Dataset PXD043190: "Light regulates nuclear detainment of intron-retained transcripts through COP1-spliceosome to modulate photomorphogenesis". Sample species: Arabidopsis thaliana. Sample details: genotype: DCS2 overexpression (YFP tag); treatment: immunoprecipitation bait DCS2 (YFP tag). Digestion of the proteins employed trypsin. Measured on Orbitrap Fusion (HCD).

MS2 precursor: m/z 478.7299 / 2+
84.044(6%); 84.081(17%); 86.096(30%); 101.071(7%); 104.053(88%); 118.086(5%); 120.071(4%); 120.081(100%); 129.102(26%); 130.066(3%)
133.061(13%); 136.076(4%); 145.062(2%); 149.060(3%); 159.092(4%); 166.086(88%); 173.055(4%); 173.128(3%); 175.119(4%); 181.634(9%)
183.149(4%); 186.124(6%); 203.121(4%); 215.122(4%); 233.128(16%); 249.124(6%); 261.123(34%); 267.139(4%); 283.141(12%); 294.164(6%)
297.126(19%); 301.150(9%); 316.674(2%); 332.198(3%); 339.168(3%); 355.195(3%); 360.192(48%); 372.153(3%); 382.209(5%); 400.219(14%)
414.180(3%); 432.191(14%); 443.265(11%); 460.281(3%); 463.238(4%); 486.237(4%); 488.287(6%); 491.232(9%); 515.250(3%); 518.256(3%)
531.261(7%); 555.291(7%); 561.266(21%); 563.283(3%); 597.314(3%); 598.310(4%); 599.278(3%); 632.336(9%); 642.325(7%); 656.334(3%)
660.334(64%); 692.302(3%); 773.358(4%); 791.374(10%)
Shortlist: {"DGKPYVMF": "probable"}
Modifications: none; Elemental formula: C45H65N9O12S; Theoretical neutral mass: 955.4473 Da; Intensity explained: 69%; Precursor neutral mass: 955.445 Da; Cleavage: one end was not made by the enzyme
Peak identities:
84.044(6%) "n/a"; 84.081(17%) "K-NH3 immonium"; 86.096(30%) "n/a"; 101.071(7%) "n/a"; 104.053(88%) "M immonium"; 118.086(5%) "n/a"; 120.071(4%) "n/a"; 120.081(100%) "F immonium"; 129.102(26%) "n/a"; 130.066(3%) "n/a"
133.061(13%) "n/a"; 136.076(4%) "Y immonium"; 145.062(2%) "a(2)"; 149.060(3%) "n/a"; 159.092(4%) "n/a"; 166.086(88%) "y(1)"; 173.055(4%) "b(2)"; 173.128(3%) "n/a"; 175.119(4%) "n/a"; 181.634(9%) "n/a"
183.149(4%) "n/a"; 186.124(6%) "int(GK)"; 203.121(4%) "n/a"; 215.122(4%) "n/a"; 233.128(16%) "int(PY-CO)"; 249.124(6%) "n/a"; 261.123(34%) "int(PY)"; 267.139(4%) "n/a"; 283.141(12%) "b(3)-H2O"; 294.164(6%) "n/a"
297.126(19%) "y(2)"; 301.150(9%) "b(3)"; 316.674(2%) "n/a"; 332.198(3%) "n/a"; 339.168(3%) "n/a"; 355.195(3%) "n/a"; 360.192(48%) "int(PYV)"; 372.153(3%) "n/a"; 382.209(5%) "n/a"; 400.219(14%) "n/a"
414.180(3%) "n/a"; 432.191(14%) "n/a"; 443.265(11%) "n/a"; 460.281(3%) "n/a"; 463.238(4%) "n/a"; 486.237(4%) "n/a"; 488.287(6%) "int(KPYV)"; 491.232(9%) "int(PYVM)"; 515.250(3%) "n/a"; 518.256(3%) "n/a"
531.261(7%) "n/a"; 555.291(7%) "n/a"; 561.266(21%) "b(5)"; 563.283(3%) "n/a"; 597.314(3%) "n/a"; 598.310(4%) "n/a"; 599.278(3%) "n/a"; 632.336(9%) "a(6)"; 642.325(7%) "b(6)-H2O"; 656.334(3%) "n/a"
660.334(64%) "b(6)"; 692.302(3%) "n/a"; 773.358(4%) "b(7)-H2O"; 791.374(10%) "b(7)"